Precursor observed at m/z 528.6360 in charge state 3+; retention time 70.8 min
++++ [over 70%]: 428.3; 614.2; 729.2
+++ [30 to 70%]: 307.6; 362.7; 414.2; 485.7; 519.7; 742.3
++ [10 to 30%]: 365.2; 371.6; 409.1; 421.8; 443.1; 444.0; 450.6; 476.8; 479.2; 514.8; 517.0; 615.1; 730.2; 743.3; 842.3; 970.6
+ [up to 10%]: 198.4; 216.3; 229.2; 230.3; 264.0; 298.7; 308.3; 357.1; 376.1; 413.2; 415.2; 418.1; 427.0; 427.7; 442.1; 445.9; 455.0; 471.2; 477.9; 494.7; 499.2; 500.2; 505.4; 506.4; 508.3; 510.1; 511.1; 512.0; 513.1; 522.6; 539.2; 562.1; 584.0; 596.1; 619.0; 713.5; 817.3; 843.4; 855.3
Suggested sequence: (+229.16)-AIISQLDPVNER 0.99
Molecular formula: C66[13C]4H119N18[15N]O22; Share of listed intensity explained: 66%; Bonds covered: 6 of 11; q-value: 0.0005; Source protein: ATP-dependent RNA helicase A (DHX9, Q08211); Location: 1119-1130; Organism: Homo sapiens; Observed mass: 1582.886 Da; Peptide ends: one end was not made by the enzyme
Fragment assignments: 418.1 = y3, 517.0 = y4, 614.2 = y5, 729.2 = y6, 365.2 = y6^2+, 842.3 = y7, 421.8 = y7^2+, 414.2 = b2, 742.3 = b5, 371.6 = b5^2+, 855.3 = b6, 428.3 = b6^2+, 307.6 = y5^2+ or b4^2+, 476.8 = b7-18^2+ or y8-18^2+, 485.7 = y8^2+ or b7^2+, 970.6 = b7 or y8, 415.2 = b2 isotope, 615.1 = y5 isotope, 730.2 = y6 isotope, 743.3 = b5 isotope, 843.4 = y7 isotope

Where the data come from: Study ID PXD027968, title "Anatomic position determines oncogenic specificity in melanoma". The sample material stems from Homo sapiens. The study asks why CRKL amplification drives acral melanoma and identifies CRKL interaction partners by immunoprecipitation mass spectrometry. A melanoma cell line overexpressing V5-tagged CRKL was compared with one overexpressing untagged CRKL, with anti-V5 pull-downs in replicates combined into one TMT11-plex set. Sample details: strain: WM3918; material: melanoma cells; genotype: CRKL overexpression; extract: anti-V5 immunoprecipitation; multiplexed groups: V5-tagged CRKL bait (6 replicates) and untagged CRKL control (5 replicates). The enzyme used for digestion was trypsin. Spectra were acquired by CID fragmentation; the instrument was Orbitrap Fusion Lumos. Low-resolution MS/MS; allow 0.5 m/z on fragment masses.